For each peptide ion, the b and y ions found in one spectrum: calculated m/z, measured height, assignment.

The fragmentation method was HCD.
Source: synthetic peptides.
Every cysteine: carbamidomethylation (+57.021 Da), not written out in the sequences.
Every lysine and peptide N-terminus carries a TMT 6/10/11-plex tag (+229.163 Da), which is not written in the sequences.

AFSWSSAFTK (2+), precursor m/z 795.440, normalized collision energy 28
301.21; 94 (b1) / 376.28; 81 (y1) / 448.28; 92 (b2) / 477.32; 60 (y2) / 535.31; 85 (b3) / 624.39; 59 (y3)
695.43; 52 (y4) / 721.39; 63 (b4) / 782.46; 79 (y5) / 808.42; 57 (b5) / 869.49; 100 (y6) / 895.45; 39 (b6)
966.49; 39 (b7) / 1055.57; 77 (y7) / 1113.56; 35 (b8) / 1142.60; 65 (y8) / 1214.60; 28 (b9) / 1289.67; 61 (y9)

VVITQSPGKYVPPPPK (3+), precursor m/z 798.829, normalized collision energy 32
285.69; 5 (y3++) / 329.24; 15 (b1) / 334.22; 8 (y4++) / 376.28; 11 (y1) / 382.75; 21 (y5++) / 428.31; 12 (b2)
473.33; 9 (y2) / 541.39; 9 (b3) / 570.38; 41 (y3) / 642.44; 4 (b4) / 667.43; 26 (y4) / 684.93; 22 (b9++)
764.49; 76 (y5) / 766.47; 56 (b10++) / 769.48; 10 (y10++) / 770.50; 6 (b5) / 812.99; 4 (y11++) / 816.00; 100 (b11++)
857.53; 8 (b6) / 863.56; 3 (y6) / 864.53; 4 (b12++) / 877.02; 2 (y12++) / 927.55; 5 (y13++) / 984.09; 4 (y14++)
1033.62; 5 (y15++) / 1531.92; 2 (b10) / 1630.99; 4 (b11)

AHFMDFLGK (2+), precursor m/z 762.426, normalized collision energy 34
301.21; 97 (b1) / 433.30; 57 (y2) / 438.27; 81 (b2) / 546.38; 28 (y3) / 574.79; 63 (b8++) / 585.33; 50 (b3)
612.33; 26 (y8++) / 693.45; 87 (y4) / 716.38; 28 (b4) / 808.48; 39 (y5) / 831.40; 100 (b5) / 939.52; 76 (y6)
978.47; 24 (b6) / 1086.59; 54 (y7) / 1091.55; 21 (b7) / 1223.64; 37 (y8)

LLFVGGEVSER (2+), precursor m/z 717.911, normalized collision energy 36
175.12; 71 (y1) / 304.16; 6 (y2) / 343.25; 100 (b1) / 391.19; 6 (y3) / 456.34; 65 (b2) / 490.26; 35 (y4)
603.41; 61 (b3) / 676.33; 6 (y6) / 702.48; 39 (b4) / 733.35; 48 (y7) / 759.50; 13 (b5) / 816.52; 19 (b6)
832.42; 39 (y8) / 945.56; 55 (b7) / 979.48; 65 (y9) / 1044.63; 16 (b8) / 1092.57; 84 (y10) / 1131.66; 6 (b9)
1260.70; 16 (b10)

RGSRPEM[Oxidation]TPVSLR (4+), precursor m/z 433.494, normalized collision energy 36
175.12; 58 (y1) / 193.64; 5 (b1++) / 229.48; 3 (b4+++) / 261.83; 1 (b5+++) / 286.18; 20 (y5++) / 288.20; 9 (y2)
304.85; 46 (b6+++) / 343.72; 5 (b4++) / 353.86; 7 (b7+++) / 375.24; 92 (y3) / 387.54; 13 (b8+++) / 392.24; 3 (b5++)
419.89; 4 (b9+++) / 452.91; 1 (b10+++) / 456.76; 17 (b6++) / 474.30; 49 (y4) / 481.92; 1 (b11+++) / 523.27; 3 (y9++)
530.28; 3 (b7++) / 571.36; 100 (y5) / 580.81; 7 (b8++) / 672.40; 8 (y6) / 678.87; 3 (b10++)

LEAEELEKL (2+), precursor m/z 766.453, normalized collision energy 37
343.25; 100 (b1) / 472.30; 81 (b2) / 489.36; 66 (y2) / 543.33; 34 (b3) / 618.40; 33 (y3) / 672.38; 50 (b4)
700.91; 30 (b8++) / 731.49; 30 (y4) / 801.42; 64 (b5) / 860.53; 22 (y5) / 914.50; 31 (b6) / 989.57; 13 (y6)
1043.55; 39 (b7) / 1060.61; 37 (y7) / 1189.65; 24 (y8)